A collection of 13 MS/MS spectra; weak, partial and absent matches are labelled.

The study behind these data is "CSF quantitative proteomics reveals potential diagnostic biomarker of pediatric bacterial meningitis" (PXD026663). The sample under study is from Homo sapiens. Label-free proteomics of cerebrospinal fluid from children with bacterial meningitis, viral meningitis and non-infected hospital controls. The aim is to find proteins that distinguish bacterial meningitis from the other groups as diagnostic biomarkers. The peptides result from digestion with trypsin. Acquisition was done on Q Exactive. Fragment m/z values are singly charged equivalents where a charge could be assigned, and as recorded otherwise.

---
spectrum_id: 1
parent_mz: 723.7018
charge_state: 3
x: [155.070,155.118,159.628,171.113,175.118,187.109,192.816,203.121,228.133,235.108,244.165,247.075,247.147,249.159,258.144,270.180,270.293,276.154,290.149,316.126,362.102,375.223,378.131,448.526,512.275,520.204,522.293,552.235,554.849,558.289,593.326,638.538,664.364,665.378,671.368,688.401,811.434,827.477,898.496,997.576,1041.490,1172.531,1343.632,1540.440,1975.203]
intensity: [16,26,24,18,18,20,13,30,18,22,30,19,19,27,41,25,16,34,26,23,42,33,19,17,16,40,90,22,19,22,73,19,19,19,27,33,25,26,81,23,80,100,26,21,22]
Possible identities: {"ATKEQLK[Formyl]AVMDDFAAFVEK": "fairly high, 90%"}
Matched intensity: 59%
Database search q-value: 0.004
Organism: Homo sapiens
Residues the ladder does not order: A1-Q5, K7-A8, E18-K19
Explained peaks: {"internal AV": 171.11, "internal K[Formyl]A": 228.13, "internal MD": 247.08, "y2-H2O": 258.14, "internal LK[Formyl]": 270.18, "y2": 276.15, "internal FAA": 290.15, "internal MDD": 362.10, "y3": 375.22, "internal DDF": 378.13, "y4": 522.29, "b5": 558.29, "y5": 593.33, "y6": 664.36, "b6": 671.37, "y7": 811.43, "b8": 898.50, "b9": 997.58, "y9": 1041.49, "y10": 1172.53}

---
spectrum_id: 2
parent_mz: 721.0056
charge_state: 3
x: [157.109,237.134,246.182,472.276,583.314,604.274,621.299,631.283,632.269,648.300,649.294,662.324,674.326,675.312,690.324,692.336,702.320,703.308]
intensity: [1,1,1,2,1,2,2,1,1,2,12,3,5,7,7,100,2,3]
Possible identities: {"TPEVTC[Carbamidomethyl]VVVDVSHEDPEVK with a sodium ion in place of a proton (+21.982 Da) (unlocalised)": "low, 40%"}
Explained peaks: {"y2": 246.18, "y4": 472.28}

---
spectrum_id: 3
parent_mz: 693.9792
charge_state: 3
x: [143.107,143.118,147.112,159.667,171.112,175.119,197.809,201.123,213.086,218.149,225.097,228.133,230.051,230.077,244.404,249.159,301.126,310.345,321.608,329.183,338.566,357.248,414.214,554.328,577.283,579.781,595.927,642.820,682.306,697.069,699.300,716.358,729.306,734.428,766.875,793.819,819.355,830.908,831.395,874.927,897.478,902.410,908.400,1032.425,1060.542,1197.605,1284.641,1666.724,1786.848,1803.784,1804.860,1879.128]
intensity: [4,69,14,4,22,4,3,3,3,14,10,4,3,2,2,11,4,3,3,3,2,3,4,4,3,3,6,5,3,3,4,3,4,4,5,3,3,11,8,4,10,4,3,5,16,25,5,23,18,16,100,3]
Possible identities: {"LYHSEAFTVNFGDTEEAK + a sodium ion in place of a proton (+21.982 Da) (site open)": "low, 40%"}
Explained peaks: {"y1": 147.11, "y2-NH3": 201.12, "y2": 218.15, "a2": 249.16, "y3-H2O": 329.18, "b3": 414.21, "y5": 577.28, "y9": 1032.43, "y15": 1666.72, "y16": 1803.78}

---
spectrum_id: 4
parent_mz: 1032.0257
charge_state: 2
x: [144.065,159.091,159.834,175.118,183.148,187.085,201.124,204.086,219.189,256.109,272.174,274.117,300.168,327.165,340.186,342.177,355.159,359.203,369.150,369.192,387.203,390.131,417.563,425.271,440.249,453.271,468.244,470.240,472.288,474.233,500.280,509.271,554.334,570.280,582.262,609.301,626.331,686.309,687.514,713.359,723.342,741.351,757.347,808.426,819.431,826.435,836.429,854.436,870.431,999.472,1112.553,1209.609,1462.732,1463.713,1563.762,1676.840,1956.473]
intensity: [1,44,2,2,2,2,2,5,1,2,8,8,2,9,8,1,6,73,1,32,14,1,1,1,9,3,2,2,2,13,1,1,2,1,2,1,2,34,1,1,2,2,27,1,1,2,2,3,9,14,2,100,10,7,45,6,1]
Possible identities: {"ISWLTN[Ammonia-loss]GVPIEIAPDDPSR": "medium, 70%"}
Explained peaks: {"immonium W": 159.09, "y1": 175.12, "b2": 201.12, "internal SW-H2O": 256.11, "internal WL-CO": 272.17, "internal SW": 274.12, "internal WL": 300.17, "internal PIE": 340.19, "y3-NH3": 342.18, "internal TN[Ammonia-loss]GV": 355.16, "y3": 359.20, "b3-H2O": 369.19, "b3": 387.20, "internal PIEI": 453.27, "a4": 472.29, "y4": 474.23, "b4": 500.28, "y6": 686.31, "y14-NH3++": 723.34, "y7": 757.35, "b8-H2O": 836.43, "b8": 854.44, "y8": 870.43, "y9": 999.47, "y10": 1112.55, "y11": 1209.61, "y15": 1563.76, "y16": 1676.84}

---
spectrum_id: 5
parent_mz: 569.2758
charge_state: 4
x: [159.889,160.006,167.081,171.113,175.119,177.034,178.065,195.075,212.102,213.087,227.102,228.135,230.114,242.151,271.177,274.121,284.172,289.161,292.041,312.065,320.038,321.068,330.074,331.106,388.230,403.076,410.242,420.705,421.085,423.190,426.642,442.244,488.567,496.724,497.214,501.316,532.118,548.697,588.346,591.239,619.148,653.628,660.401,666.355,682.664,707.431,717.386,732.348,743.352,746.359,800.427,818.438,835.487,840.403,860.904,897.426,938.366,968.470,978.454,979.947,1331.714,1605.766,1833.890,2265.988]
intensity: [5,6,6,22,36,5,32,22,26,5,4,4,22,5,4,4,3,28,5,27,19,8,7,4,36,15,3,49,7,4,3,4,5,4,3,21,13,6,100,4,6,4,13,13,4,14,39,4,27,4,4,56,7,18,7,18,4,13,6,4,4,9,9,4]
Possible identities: {"TQPNLDNC[Carbamidomethyl]PFHDQPH[Carbamidomethyl]LKR": "low, 50%", "TQPNLDNC[Carbamidomethyl]PFHDQPHLK[Carbamidomethyl]R": "very low, 20%"}
Explained peaks (first sequence): {"y1": 175.12, "b2-H2O": 212.10, "b2-NH3": 213.09, "b2": 230.11, "b4-H2O": 423.19, "y10++": 666.36, "y5": 707.43, "y11++": 746.36, "y6": 835.49, "y13++": 860.90, "y10": 1331.71, "y12": 1605.77, "y14": 1833.89}

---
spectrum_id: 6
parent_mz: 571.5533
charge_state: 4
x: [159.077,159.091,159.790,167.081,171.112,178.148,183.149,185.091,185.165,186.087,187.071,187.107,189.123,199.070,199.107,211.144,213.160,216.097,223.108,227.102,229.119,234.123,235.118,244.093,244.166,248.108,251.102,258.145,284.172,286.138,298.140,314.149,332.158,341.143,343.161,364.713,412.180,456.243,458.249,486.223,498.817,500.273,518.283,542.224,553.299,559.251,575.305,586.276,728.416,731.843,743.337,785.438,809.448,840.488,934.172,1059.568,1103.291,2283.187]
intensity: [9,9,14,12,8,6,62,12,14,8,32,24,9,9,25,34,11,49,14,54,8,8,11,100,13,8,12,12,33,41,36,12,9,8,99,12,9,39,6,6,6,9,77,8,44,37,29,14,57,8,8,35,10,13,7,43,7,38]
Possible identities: {"[Carbamidomethyl]-GEVLPLPEANFPSFPLPHHK": "low, 40%"}
Explained peaks: {"internal PS-H2O": 167.08, "internal LP-CO": 183.15, "internal PS": 185.09, "internal VL-CO": 185.17, "internal AN": 186.09, "internal PE-CO": 199.11, "internal LP": 211.14, "internal VL": 213.16, "a2": 216.10, "internal PE": 227.10, "internal EV": 229.12, "internal PH": 235.12, "b2": 244.09, "y2": 284.17, "internal PEA": 298.14, "internal FPS-H2O": 314.15, "internal FPS": 332.16, "b3": 343.16, "y6++": 364.71, "internal PEAN": 412.18, "b4": 456.24, "y4-H2O": 500.27, "y4": 518.28, "b5": 553.30, "internal PEANF": 559.25, "y6": 728.42, "y9": 1059.57, "precursor": 2283.19}

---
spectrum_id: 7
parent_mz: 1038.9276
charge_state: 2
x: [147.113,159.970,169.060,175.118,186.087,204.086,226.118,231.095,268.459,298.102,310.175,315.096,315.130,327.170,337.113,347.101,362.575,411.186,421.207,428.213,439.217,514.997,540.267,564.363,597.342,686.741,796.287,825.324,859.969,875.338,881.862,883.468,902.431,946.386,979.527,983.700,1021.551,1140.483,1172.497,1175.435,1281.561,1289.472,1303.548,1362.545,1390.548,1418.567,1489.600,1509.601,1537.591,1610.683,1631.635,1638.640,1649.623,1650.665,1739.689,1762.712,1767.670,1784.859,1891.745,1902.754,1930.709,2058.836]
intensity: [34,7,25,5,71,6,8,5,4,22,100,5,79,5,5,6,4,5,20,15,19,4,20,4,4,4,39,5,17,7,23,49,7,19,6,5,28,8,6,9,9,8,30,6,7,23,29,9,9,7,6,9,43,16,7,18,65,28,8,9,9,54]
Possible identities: {"GQELC[Carbamidomethyl]ADYSENTFTEYK with a sodium ion in place of a proton (+21.982 Da) (unlocalised)": "fairly high, 90%"}
Explained peaks: {"y1": 147.11, "b2-NH3": 169.06, "b2": 186.09, "internal TE": 231.10, "b3-NH3": 298.10, "y2": 310.18, "b3": 315.13, "internal C[Carbamidomethyl]AD": 347.10, "b4-NH3": 411.19, "y3-H2O": 421.21, "b4": 428.21, "y3": 439.22, "y4": 540.27, "y13++": 825.32, "y14++": 881.86, "y7": 902.43, "y15++": 946.39, "y9": 1140.48, "b10": 1175.44, "b11": 1289.47, "y10": 1303.55, "y11": 1418.57, "y12": 1489.60, "a13": 1509.60, "b13": 1537.59, "y13-H2O": 1631.64, "b14": 1638.64, "y13": 1649.62, "a15": 1739.69, "y14": 1762.71, "b15": 1767.67, "y15": 1891.75, "a16": 1902.75, "b16": 1930.71}

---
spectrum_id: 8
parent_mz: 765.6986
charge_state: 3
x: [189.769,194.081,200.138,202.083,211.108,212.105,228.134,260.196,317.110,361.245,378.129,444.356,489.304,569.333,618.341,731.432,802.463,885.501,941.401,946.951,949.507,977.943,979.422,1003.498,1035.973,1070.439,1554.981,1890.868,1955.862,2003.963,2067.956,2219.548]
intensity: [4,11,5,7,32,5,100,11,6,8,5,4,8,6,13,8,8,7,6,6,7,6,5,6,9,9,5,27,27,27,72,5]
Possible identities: {"VQLSNDFDEYIM[Oxidation]AIEQTIK and a sodium ion in place of a proton (+21.982 Da), position not fixed by the fragments": "fairly high, 90%"}
Organism: Homo sapiens
Explained peaks: {"a2": 200.14, "internal SN": 202.08, "b2-NH3": 211.11, "b2": 228.13, "y2": 260.20, "y3": 361.25, "y4": 489.30, "y5": 618.34, "y6": 731.43, "y7": 802.46, "y8-CH4SO": 885.50, "b8": 941.40, "y8": 949.51, "y16++": 977.94, "b9": 1070.44, "y16-CH4SO": 1890.87, "y17-CH4SO": 2003.96, "y17": 2067.96}

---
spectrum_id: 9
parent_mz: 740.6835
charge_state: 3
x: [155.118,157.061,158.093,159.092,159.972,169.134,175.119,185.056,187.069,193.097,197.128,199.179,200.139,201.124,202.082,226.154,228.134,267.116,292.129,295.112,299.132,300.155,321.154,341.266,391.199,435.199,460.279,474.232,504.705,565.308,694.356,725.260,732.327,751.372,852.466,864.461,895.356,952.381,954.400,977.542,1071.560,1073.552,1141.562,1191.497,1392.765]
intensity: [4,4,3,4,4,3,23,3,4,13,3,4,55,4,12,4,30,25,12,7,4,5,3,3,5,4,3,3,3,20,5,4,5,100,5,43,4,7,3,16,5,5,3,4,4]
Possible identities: {"[Carbamidomethyl]-AVYTC[Carbamidomethyl]NEGYQLLGEINYR": "medium, 70%"}
Explained peaks: {"y1-NH3": 158.09, "y1": 175.12, "internal EG": 187.07, "a2": 200.14, "b2": 228.13, "internal YQ": 292.13, "internal LGE": 300.16, "y2-NH3": 321.15, "b3": 391.20, "y3-NH3": 435.20, "b4-H2O": 474.23, "y4": 565.31, "y5": 694.36, "y6": 751.37, "y7": 864.46, "b7": 895.36, "b8": 952.38, "y8": 977.54}

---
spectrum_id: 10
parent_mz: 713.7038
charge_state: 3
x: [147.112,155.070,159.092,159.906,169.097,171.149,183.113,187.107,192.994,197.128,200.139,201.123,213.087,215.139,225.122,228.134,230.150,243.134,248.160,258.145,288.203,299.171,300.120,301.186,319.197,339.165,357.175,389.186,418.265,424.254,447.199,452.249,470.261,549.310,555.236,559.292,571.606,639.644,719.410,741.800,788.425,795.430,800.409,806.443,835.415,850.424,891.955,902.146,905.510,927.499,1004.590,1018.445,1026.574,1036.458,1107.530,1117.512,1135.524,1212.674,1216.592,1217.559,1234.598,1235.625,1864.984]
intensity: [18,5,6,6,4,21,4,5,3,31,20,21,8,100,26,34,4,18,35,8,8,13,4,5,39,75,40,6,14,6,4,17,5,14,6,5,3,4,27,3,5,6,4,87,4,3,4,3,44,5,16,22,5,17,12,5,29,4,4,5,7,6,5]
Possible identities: {"EINLAPDSSSVVVSGLMVATK plus a sodium ion in place of a proton (+21.982 Da), site not determined": "fairly high, 90%"}
Organism: Homo sapiens
Explained peaks: {"y1": 147.11, "internal AP": 169.10, "internal SV": 187.11, "internal IN-CO": 200.14, "y4-NH3++": 201.12, "a2": 215.14, "b2-H2O": 225.12, "internal IN": 228.13, "y2-H2O": 230.15, "b2": 243.13, "y2": 248.16, "internal SGL": 258.15, "internal NLA": 299.17, "y3-H2O": 301.19, "y3": 319.20, "b3-H2O": 339.17, "b3": 357.18, "internal SGLM": 389.19, "y4": 418.27, "b4-H2O": 452.25, "b4": 470.26, "y5": 549.31, "y7": 719.41, "y8-H2O": 788.43, "y8": 806.44, "y17++": 835.42, "y18++": 891.96, "y9": 905.51, "y10": 1004.59, "b10-H2O": 1018.45, "b10": 1036.46, "a11": 1107.53, "b11-H2O": 1117.51, "b11": 1135.52, "b12-H2O": 1216.59, "b12-NH3": 1217.56, "b12": 1234.60}

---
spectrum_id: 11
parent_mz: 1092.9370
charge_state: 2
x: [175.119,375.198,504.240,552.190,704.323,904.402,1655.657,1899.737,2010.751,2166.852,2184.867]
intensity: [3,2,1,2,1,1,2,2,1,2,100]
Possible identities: {"VGEEDEEAAEAEAEAEEAER, carrying a sodium ion in place of a proton (+21.982 Da) at an undetermined site": "low, 40%"}
Explained peaks: {"y1": 175.12, "y3": 375.20, "y4": 504.24, "b5": 552.19, "y6": 704.32, "y8": 904.40, "y17": 1899.74, "b19": 2010.75, "precursor": 2184.87}

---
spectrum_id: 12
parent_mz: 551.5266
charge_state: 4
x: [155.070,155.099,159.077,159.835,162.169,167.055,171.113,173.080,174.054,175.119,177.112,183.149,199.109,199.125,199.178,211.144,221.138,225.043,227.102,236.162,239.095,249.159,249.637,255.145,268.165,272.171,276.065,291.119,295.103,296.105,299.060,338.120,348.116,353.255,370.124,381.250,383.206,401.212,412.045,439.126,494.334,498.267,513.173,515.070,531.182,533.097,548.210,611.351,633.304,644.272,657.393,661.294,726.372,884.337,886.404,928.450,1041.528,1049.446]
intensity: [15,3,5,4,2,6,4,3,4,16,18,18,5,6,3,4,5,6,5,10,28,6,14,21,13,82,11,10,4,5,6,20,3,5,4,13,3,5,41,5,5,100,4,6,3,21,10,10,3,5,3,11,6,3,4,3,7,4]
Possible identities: {"SAGW[Dioxidation]NIPIGLLYC[Carbamidomethyl]DLPEPR": "fairly high, 85%"}
Matched intensity: 60%
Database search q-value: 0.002
Organism: Homo sapiens
Residues the ladder does not order: S1-A2, G3-N5, P7-G9, L11-Y12
Explained peaks: {"b2": 159.08, "internal IG": 171.11, "y1": 175.12, "internal IP-CO": 183.15, "internal PE-CO": 199.11, "internal IP": 211.14, "internal PE": 227.10, "y4++": 249.64, "y2-NH3": 255.15, "internal PIG": 268.17, "y2": 272.17, "internal C[Carbamidomethyl]D": 276.07, "internal IPIG": 381.25, "y3-H2O": 383.21, "y3": 401.21, "internal YC[Carbamidomethyl]D": 439.13, "internal PIGLL": 494.33, "y4": 498.27, "b5-NH3": 531.18, "b5": 548.21, "y5": 611.35, "b6-NH3": 644.27, "internal PIGLLY": 657.39, "b6": 661.29, "y6": 726.37, "y7": 886.40, "b9": 928.45, "b10": 1041.53}

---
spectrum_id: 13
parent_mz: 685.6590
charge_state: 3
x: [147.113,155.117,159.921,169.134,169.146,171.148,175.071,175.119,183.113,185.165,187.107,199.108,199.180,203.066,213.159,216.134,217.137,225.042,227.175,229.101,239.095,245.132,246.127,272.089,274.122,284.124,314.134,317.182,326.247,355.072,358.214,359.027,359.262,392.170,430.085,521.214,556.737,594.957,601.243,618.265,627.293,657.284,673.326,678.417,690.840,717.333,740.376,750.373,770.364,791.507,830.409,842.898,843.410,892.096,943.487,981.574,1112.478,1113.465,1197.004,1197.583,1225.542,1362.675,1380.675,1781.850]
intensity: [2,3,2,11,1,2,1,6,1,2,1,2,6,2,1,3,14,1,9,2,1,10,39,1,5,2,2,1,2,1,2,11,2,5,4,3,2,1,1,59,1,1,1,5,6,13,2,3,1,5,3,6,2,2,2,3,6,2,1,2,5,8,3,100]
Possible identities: {"C[Carbamidomethyl]LPGEFVSEALLVPEGC[Carbamidomethyl]R with a sodium ion in place of a proton (+21.982 Da) (unlocalised)": "fairly high, 90%"}
Organism: Homo sapiens
Explained peaks: {"y1": 175.12, "internal LV-CO": 185.17, "internal VS": 187.11, "internal LL-CO": 199.18, "internal LV": 213.16, "internal LL": 227.18, "a2": 246.13, "b2": 274.12, "internal PEG": 284.12, "y3": 392.17, "y4": 521.21, "y5-NH3": 601.24, "y5": 618.27, "y6": 717.33, "y7": 830.41, "y15++": 842.90, "y8": 943.49, "b10": 1112.48, "b11": 1225.54, "y16": 1781.85}